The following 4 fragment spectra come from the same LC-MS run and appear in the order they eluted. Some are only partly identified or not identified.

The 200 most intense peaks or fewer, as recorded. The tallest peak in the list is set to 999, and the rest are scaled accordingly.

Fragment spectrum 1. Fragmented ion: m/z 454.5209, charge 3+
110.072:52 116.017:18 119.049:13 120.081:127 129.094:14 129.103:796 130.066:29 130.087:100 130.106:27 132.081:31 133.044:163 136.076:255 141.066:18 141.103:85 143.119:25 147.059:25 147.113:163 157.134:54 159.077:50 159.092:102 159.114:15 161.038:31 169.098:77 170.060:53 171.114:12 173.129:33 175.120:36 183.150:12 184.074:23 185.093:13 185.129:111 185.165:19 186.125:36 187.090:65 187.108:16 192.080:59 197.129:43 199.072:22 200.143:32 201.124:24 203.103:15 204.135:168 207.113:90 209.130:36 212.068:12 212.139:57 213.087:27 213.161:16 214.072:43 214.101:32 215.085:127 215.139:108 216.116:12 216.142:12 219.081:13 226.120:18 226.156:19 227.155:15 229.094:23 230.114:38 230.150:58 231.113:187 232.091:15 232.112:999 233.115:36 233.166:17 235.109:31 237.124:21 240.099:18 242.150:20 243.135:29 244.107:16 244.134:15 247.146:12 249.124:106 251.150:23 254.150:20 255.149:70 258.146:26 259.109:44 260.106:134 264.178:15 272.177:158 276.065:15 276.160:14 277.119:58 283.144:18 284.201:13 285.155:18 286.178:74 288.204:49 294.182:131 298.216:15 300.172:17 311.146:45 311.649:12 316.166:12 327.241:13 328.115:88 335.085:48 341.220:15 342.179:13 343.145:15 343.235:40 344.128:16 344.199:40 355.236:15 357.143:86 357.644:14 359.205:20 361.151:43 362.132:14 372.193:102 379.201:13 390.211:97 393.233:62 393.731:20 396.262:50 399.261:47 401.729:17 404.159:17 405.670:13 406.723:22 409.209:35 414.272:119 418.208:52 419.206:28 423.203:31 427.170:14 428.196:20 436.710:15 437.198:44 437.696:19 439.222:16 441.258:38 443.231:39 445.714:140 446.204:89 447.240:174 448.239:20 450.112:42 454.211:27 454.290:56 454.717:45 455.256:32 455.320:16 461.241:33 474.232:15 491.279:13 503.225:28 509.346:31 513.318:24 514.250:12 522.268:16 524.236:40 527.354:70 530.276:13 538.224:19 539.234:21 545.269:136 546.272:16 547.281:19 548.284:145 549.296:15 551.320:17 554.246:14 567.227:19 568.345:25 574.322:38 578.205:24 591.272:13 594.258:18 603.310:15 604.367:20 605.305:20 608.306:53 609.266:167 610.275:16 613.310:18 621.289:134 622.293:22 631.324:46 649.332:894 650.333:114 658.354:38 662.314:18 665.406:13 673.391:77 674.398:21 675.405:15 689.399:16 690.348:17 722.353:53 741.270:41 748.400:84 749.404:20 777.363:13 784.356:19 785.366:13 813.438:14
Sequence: [Carbamyl]-MC[Carbamidomethyl]DKYPDDFK 0.40
Fragment matches:
120.08: Imm-F
129.10: y1-H2O
130.09: y1-NH3
130.11: y1-H2O 13C
133.04: Imm-C(cam)
136.08: Imm-Y
147.06: a1
147.11: y1
294.18: y2
311.15: y5^2
311.65: y5^2 13C
335.09: b2
362.13: b5-H2O^2
409.21: y3
450.11: b3
524.24: y4
578.21: b4
594.26: y9^2
621.29: y5
622.29: y5 13C
741.27: b5
784.36: y6
785.37: y6 13C

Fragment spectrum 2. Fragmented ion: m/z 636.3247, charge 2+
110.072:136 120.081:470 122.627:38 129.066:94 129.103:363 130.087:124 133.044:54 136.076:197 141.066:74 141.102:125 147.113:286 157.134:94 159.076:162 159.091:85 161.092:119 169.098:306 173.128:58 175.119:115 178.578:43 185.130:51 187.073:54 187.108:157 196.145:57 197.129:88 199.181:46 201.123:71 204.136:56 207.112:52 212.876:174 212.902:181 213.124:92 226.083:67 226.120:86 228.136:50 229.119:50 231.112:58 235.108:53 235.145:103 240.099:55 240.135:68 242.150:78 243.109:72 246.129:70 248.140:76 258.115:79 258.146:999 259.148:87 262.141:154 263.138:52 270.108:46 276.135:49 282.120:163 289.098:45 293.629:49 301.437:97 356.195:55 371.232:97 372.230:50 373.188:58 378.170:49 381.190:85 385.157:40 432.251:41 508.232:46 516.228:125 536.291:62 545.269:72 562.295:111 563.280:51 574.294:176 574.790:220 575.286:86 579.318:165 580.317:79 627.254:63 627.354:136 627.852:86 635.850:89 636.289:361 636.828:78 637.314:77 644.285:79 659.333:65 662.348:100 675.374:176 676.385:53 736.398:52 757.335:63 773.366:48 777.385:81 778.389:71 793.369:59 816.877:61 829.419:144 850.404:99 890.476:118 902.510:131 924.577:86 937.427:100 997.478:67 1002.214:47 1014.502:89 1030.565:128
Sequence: SAVIQC[Carbamidomethyl]INQPAA 0.98
PTMs: carbamidomethylation on C6
Fragment matches:
133.04: Imm-C(cam)
141.07: b2-H2O
159.08: b2
161.09: y2
240.14: b3-H2O
258.15: b3
259.15: b3 13C
371.23: b4
659.33: b6
773.37: y7
997.48: b9-NH3
1014.50: b9

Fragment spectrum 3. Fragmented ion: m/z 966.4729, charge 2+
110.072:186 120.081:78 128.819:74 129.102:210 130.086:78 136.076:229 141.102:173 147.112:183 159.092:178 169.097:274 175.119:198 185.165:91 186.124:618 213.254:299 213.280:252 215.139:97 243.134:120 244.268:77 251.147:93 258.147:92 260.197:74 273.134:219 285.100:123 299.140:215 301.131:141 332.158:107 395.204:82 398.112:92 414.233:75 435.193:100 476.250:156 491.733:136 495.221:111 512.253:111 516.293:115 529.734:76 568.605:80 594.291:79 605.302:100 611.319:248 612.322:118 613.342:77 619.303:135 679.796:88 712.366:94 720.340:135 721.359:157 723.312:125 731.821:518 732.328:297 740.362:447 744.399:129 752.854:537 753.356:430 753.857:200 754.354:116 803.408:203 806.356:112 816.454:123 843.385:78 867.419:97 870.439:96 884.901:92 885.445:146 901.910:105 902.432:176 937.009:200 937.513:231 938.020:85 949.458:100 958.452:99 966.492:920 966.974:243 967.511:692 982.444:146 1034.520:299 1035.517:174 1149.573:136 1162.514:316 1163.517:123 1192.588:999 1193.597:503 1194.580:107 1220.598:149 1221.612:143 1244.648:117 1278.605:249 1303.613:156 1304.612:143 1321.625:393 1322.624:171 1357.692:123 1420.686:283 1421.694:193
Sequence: YYK[Carbamidomethyl]VEPLDFTGTDAQK 0.70 / [Carbamidomethyl]-YYKVEPLDFTGTDAQK 0.05
Fragment matches (first sequence):
120.08: Imm-F
129.10: y1-H2O
130.09: y1-NH3
136.08: Imm-Y
147.11: y1
258.15: y2-NH3
299.14: a2
414.23: internal K[Carbamidomethyl]VE
491.73: y9^2
495.22: b3-NH3
512.25: b3
594.29: b4-NH3
611.32: b4
612.32: b4 13C
619.30: y6
712.37: a5
740.36: b5
803.41: y14^2
867.42: y8
884.90: b15-NH3^2
982.44: y9
1192.59: y11
1193.60: y11 13C
1194.58: b9-H2O
1303.61: y12-H2O
1304.61: y12-H2O 13C
1321.63: y12
1322.62: y12 13C
1420.69: y13
1421.69: y13 13C

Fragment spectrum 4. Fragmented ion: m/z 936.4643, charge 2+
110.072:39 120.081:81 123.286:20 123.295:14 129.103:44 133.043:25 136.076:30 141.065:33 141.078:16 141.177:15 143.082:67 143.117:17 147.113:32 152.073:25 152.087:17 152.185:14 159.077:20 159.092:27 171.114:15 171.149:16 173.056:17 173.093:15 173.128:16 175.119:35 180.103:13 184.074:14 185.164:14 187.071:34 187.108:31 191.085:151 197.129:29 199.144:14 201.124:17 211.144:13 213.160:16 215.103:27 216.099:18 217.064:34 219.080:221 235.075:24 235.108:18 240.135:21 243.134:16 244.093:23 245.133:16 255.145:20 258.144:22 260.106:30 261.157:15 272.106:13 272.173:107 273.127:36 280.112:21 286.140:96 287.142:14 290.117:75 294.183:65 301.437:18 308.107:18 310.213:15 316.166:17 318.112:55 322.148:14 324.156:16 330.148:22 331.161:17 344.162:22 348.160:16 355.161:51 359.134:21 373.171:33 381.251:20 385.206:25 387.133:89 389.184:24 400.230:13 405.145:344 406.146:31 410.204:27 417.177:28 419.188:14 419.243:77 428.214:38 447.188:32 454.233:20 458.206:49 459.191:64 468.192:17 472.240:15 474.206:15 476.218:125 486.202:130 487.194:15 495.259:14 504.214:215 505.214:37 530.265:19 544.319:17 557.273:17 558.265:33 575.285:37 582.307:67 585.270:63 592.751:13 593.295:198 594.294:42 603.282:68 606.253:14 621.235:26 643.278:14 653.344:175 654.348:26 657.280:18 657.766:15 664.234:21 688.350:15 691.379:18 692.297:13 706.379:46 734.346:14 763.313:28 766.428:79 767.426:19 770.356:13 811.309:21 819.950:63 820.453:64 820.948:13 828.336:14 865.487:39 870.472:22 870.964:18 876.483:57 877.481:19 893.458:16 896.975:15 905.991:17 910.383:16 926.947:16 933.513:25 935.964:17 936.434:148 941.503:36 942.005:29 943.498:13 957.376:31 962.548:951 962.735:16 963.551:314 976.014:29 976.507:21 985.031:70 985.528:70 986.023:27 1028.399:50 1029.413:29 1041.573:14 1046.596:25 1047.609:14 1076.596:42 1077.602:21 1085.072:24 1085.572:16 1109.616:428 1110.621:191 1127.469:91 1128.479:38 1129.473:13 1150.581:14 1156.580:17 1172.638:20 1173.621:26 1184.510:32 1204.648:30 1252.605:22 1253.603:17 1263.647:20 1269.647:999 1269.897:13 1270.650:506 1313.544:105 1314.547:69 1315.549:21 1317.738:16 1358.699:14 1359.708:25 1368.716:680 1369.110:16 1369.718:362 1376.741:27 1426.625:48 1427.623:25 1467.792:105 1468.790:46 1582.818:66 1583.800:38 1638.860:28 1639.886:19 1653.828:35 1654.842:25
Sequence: SMADVVC[Carbamidomethyl]FPVIAYFPR 0.99
PTMs: carbamidomethylation on C7
Fragment matches:
120.08: Imm-F
133.04: Imm-C(cam)
136.08: Imm-Y
159.08: internal AD-CO
171.15: internal VV-CO
175.12: y1
185.16: internal VI-CO
187.07: internal AD
187.11: internal DV-CO
191.09: a2
197.13: internal PV
199.14: internal VV
213.16: internal VI
215.10: internal DV
219.08: b2
235.11: internal AY
255.15: y2-NH3
260.11: internal VC[Carbamidomethyl]
272.11: b3-H2O
272.17: y2
280.11: internal C[Carbamidomethyl]F-CO
286.14: internal ADV
287.14: internal ADV 13C
290.12: b3
308.11: internal C[Carbamidomethyl]F
310.21: internal PVI
318.11: internal MAD
381.25: internal PVIA
385.21: internal ADVV
387.13: b4-H2O
405.15: b4
406.15: b4 13C
419.24: y3
474.21: internal DVVC[Carbamidomethyl]
476.22: a5
486.20: b5-H2O
495.26: internal IAYF
504.21: b5
505.21: b5 13C
575.29: a6
582.31: y4
585.27: b6-H2O
603.28: b6
653.34: y5
654.35: y5 13C
691.38: internal PVIAYF
763.31: b7
766.43: y6
767.43: y6 13C
865.49: y7
910.38: b8
962.55: y8
963.55: y8 13C
1109.62: y9
1110.62: y9 13C
1269.65: y10
1270.65: y10 13C
1368.72: y11
1369.72: y11 13C
1467.79: y12
1468.79: y12 13C
1582.82: y13

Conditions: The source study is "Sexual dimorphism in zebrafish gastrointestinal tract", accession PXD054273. In terms of species, the sample is from Danio rerio. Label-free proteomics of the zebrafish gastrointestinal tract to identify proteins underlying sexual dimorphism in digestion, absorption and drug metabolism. Recorded for this sample: material: gastrointestinal tract. The digestion used trypsin. Fragmentation by HCD; spectra measured on Q Exactive HF.